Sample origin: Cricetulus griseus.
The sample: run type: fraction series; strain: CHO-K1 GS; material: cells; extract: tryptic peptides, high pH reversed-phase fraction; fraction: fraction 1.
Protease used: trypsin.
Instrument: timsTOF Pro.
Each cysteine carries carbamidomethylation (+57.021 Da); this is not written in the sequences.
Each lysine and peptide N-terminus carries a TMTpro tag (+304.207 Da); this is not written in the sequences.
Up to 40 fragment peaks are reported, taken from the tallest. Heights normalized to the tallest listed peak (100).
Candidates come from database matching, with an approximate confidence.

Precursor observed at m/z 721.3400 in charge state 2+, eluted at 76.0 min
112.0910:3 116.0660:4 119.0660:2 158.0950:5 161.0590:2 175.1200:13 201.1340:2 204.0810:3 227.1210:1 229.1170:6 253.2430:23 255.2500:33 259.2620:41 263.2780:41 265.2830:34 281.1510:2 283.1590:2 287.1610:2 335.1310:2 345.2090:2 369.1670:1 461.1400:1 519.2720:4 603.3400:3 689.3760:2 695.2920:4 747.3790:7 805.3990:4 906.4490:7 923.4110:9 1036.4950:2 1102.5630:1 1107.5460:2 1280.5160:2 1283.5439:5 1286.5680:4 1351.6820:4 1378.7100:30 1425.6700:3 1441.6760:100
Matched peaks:
ion	m/z
precursor	1441.6760
y1	175.1200
b5	923.4110
y6	747.3790
y1-NH3	158.0950
y4	519.2720
b3	695.2920
b6	1036.4950
b7	1107.5460
Match: DCDLDIACR [90%]
PTMs: only the fixed ones | Theoretical neutral mass: 1440.6662 Da | Share of listed intensity explained: 35% | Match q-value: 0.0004 | Neutral mass: 1440.665 Da | Stretches of unproven order: D1-D3, L4-D5